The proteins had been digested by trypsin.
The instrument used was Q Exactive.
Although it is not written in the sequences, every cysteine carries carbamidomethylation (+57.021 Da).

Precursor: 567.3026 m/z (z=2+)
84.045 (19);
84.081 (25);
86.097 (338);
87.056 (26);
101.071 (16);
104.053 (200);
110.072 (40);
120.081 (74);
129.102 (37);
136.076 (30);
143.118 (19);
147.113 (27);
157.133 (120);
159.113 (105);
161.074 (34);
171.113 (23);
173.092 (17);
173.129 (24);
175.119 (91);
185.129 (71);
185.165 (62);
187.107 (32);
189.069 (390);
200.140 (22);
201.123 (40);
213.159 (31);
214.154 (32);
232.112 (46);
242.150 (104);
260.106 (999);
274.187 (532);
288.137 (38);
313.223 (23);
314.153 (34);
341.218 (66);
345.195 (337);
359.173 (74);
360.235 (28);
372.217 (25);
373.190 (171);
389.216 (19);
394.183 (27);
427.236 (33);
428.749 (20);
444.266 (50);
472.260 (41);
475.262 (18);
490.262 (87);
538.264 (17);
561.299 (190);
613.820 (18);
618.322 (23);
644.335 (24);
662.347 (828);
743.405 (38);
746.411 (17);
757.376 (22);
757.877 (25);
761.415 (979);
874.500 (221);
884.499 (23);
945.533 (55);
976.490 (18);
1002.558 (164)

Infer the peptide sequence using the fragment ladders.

The neutral mass of the precursor (m/z 567.3026, 2+) is 1132.591 Da.

y-ion series, C-terminus onward, starting at 19.018 (water plus a proton):
y1 175.119: +156.101 = R
y2 274.187: +99.068 = V
y3 389.216: +115.029 = D
y4 490.262: +101.046 = T
y5 561.299: +71.037 = A
y6 662.347: +101.048 = T
y7 761.415: +99.068 = V
y8 874.500: +113.085 = L/I
y9 945.533: +71.033 = A
y10 1002.558: +57.025 = G
Intact peptide (MH+) less the final y ion: 131.04 = M

b ladder as read from the N-terminus, with a proton (1.007) as the base:
b2 189.069: +188.062 = maybe G + M, or S + T; order not shown
b3 260.106: +71.037 = A
b4 373.190: +113.084 = L/I
b5 472.260: +99.070 = V

The peptide comes out as MGAIVTATDVR, calculated mass 1132.591 Da. The masses do not tell L from I, so that choice is not read from the ladders.

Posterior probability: 0.99
Fragment ions:
  175.12 y1
  274.19 y2
  389.22 y3
  490.26 y4
  561.30 y5
  662.35 y6
  761.42 y7
  874.50 y8
  945.53 y9
  1002.56 y10
  189.07 b2
  260.11 b3
  373.19 b4
  472.26 b5
  743.41 y7-H2O
  428.75 y8-H2O²⁺
  161.07 a2
  232.11 a3
  345.20 a4
  444.27 a5
  157.13 internal-AI-CO
  173.09 internal-TA
  173.13 internal-VT-CO
  185.13 internal-AI
  185.17 internal-IV-CO
  201.12 internal-VT
  213.16 internal-IV
  242.15 internal-GAI
  341.22 internal-GAIV
  86.10 imm(L/I)
  104.05 imm(M)